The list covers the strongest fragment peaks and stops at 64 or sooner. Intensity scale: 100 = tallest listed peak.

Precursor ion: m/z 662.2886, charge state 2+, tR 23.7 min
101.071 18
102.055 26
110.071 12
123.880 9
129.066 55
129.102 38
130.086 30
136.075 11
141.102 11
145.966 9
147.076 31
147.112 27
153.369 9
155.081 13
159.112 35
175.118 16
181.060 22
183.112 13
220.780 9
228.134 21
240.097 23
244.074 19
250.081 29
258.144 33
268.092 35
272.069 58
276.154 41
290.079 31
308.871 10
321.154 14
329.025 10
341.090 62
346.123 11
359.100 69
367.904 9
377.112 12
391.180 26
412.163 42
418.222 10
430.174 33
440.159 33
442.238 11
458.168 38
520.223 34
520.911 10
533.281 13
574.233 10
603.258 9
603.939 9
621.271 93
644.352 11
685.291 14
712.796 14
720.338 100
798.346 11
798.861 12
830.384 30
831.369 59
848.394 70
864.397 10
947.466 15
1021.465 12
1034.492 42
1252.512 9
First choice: EC(+57.02)SVQVTEDEK, probability 99%
Modifications: carbamidomethylation on C2
Elemental formula: C52H86N14O24S
Calculated monoisotopic mass: 1322.5660 Da
Matched intensity: 57%
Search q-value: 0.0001
Organism: Sparus aurata
Precursor neutral mass: 1322.563 Da
Residues whose order the peaks leave open: E1-C2
Peak assignments:
101.071 18 Imm-Q
102.055 26 a1
110.071 12 unassigned
123.880 9 unassigned
129.066 55 unassigned
129.102 38 y1-H2O
130.086 30 y1-NH3
136.075 11 unassigned
141.102 11 unassigned
145.966 9 unassigned
147.076 31 unassigned
147.112 27 y1
153.369 9 unassigned
155.081 13 unassigned
159.112 35 unassigned
175.118 16 unassigned
181.060 22 unassigned
183.112 13 unassigned
220.780 9 unassigned
228.134 21 internal VQ
240.097 23 unassigned
244.074 19 unassigned
250.081 29 unassigned
258.144 33 y2-H2O
268.092 35 unassigned
272.069 58 b2-H2O
276.154 41 y2
290.079 31 b2
308.871 10 unassigned
321.154 14 unassigned
329.025 10 unassigned
341.090 62 unassigned
346.123 11 internal TED
359.100 69 b3-H2O
367.904 9 unassigned
377.112 12 b3
391.180 26 y3
412.163 42 unassigned
418.222 10 unassigned
430.174 33 unassigned
440.159 33 unassigned
442.238 11 unassigned
458.168 38 b4-H2O
520.223 34 y4
520.911 10 unassigned
533.281 13 unassigned
574.233 10 unassigned
603.258 9 y5-H2O
603.939 9 unassigned
621.271 93 y5
644.352 11 unassigned
685.291 14 b6-H2O
712.796 14 unassigned
720.338 100 y6
798.346 11 unassigned
798.861 12 unassigned
830.384 30 y7-H2O
831.369 59 y7-NH3
848.394 70 y7
864.397 10 unassigned
947.466 15 y8
1021.465 12 unassigned
1034.492 42 y9
1252.512 9 unassigned

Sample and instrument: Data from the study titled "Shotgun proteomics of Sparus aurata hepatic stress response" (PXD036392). This sample is of Sparus aurata origin. Experimental condition: material: liver; trial: overcrowding; time: 54 days. The proteins were cleaved with trypsin. The peptides were measured on Q Exactive.